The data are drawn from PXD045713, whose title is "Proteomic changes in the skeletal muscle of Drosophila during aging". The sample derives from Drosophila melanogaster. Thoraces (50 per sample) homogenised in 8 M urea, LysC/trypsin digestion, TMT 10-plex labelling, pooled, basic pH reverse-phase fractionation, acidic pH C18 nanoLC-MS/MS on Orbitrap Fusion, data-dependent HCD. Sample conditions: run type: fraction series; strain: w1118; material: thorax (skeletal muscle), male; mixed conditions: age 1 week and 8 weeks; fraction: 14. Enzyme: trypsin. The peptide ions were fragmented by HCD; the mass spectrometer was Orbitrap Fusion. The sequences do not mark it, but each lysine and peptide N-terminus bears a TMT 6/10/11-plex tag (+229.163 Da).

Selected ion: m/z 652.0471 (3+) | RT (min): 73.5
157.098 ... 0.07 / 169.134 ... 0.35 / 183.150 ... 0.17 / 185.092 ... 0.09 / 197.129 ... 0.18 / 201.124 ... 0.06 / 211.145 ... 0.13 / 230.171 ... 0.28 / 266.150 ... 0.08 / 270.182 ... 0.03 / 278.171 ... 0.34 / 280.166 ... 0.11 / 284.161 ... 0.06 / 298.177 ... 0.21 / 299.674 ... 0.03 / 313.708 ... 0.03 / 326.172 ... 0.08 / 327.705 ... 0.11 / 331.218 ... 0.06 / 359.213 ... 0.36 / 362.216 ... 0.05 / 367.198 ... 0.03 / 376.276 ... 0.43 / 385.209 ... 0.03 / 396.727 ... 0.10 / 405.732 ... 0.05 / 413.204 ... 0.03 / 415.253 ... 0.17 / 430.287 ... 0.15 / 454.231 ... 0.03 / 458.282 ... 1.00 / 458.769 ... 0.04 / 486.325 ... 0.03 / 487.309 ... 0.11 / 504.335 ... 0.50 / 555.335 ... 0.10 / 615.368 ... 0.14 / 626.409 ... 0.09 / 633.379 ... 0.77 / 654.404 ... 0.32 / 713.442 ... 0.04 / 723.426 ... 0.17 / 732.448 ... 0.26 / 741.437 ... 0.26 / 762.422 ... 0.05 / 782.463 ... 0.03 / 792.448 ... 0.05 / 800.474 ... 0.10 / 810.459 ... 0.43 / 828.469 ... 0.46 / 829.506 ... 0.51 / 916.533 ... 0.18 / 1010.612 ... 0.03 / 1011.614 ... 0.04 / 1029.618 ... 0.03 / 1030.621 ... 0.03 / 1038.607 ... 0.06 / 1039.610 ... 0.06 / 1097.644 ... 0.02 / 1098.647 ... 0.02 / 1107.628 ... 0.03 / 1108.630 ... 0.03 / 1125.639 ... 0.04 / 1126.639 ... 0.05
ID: EVPVSSPLSPVEQK (0.99)
Mods: only the fixed ones; Formula: C82[13C]8H150N18[15N]2O27; Monoisotopic mass: 1953.1188 Da; Error: +0.3 ppm; Intensity explained: 91%; Bond coverage: 13 of 13; Order taken from the database: none
Fragment matches: 376.276 [y(1)] | 504.335 [y(2)] | 633.379 [y(3)] | 732.448 [y(4)] | 829.506 [y(5)] | 415.253 [y(5)++] | 916.533 [y(6)] | 458.769 [y(6)++] | 1029.618 [y(7)] | 359.213 [b(1)] | 458.282 [b(2)] | 555.335 [b(3)] | 654.404 [b(4)] | 741.437 [b(5)] | 828.469 [b(6)] | 1038.607 [b(8)] | 1125.639 [b(9)] | 486.325 [y(2)-H2O] | 487.309 [y(2)-NH3] | 615.368 [y(3)-H2O] | 1011.614 [y(7)-H2O] | 723.426 [b(5)-H2O] | 810.459 [b(6)-H2O] | 1107.628 [b(9)-H2O] | 331.218 [a(1)] | 430.287 [a(2)] | 626.409 [a(4)] | 713.442 [a(5)] | 800.474 [a(6)] | 1010.612 [a(8)] | 1097.644 [a(9)] | 157.098 [SP-CO internal] | 169.134 [VP-CO internal] | 183.150 [PL-CO internal] | 185.092 [SP internal] | 197.129 [VP internal] | 201.124 [LS internal] | 211.145 [PL internal] | 266.150 [PVS-H2O internal] | 280.166 [SPL-H2O internal] | 284.161 [PVS internal] | 298.177 [SPL internal] | 326.172 [PVE internal] | 385.209 [SSPL internal] | 413.204 [SPVE internal] | 454.231 [PVEQ internal] | 230.171 [whole tag] | 1030.621 [y(7) isotope] | 1039.610 [b(8) isotope] | 1098.647 [a(9) isotope] | 1108.630 [b(9)-H2O isotope] | 1126.639 [b(9) isotope]